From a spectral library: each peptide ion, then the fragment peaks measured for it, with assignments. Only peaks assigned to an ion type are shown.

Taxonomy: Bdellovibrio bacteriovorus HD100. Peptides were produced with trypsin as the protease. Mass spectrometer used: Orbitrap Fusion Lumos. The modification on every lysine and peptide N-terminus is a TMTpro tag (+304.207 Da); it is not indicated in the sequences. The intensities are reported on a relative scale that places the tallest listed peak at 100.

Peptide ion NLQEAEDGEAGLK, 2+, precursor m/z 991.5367
305.213;30 <tag ion>
419.257;83 <b1>
451.319;98 <y1>
504.341;17 <a2>
532.340;51 <b2>
564.398;22 <y2>
621.425;62 <y3>
660.398;57 <b3>
692.460;49 <y4>
789.442;66 <b4>
860.482;39 <b5>
878.524;78 <y6>
982.527;39 <parent-H2O 2+>
989.516;32 <b6>
993.554;33 <y7>
1104.548;100 <b7>
1122.587;25 <y8>
1193.625;40 <y9>
1290.613;46 <b9>
1322.668;20 <y10>
1361.647;29 <b10>
1418.658;20 <b11>
1450.717;16 <y11>
1531.742;24 <b12>
Certainty: very high

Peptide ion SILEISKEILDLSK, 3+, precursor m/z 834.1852
305.214;27 <tag ion>
392.247;32 <b1>
451.320;37 <y1>
505.329;33 <b2>
538.350;60 <y2>
618.413;35 <b3>
651.436;79 <y3>
690.438;16 <b7 2+>
747.462;70 <b4>
748.454;15 <y4-H2O>
754.961;85 <b8 2+>
766.463;65 <y4>
811.504;65 <b9 2+>
860.540;37 <b5>
868.044;48 <b10 2+>
879.549;46 <y5>
925.558;100 <b11 2+>
982.104;19 <b12 2+>
992.630;21 <y6>
998.606;16 <y12 2+>
1025.617;21 <b13 2+>
1121.670;27 <y7>
Certainty: very high

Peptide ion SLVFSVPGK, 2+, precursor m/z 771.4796
305.214;12 <tag ion>
392.246;16 <b1>
451.319;28 <y1>
477.335;4 <a2>
505.329;20 <b2>
508.340;7 <y2>
576.403;4 <a3>
604.397;33 <b3>
605.393;100 <y3>
704.461;11 <y4>
751.464;17 <b4>
791.492;8 <y5>
820.486;15 <b5-H2O>
838.497;31 <b5>
909.574;5 <a6>
919.554;23 <b6-H2O>
937.565;18 <b6>
Certainty: very high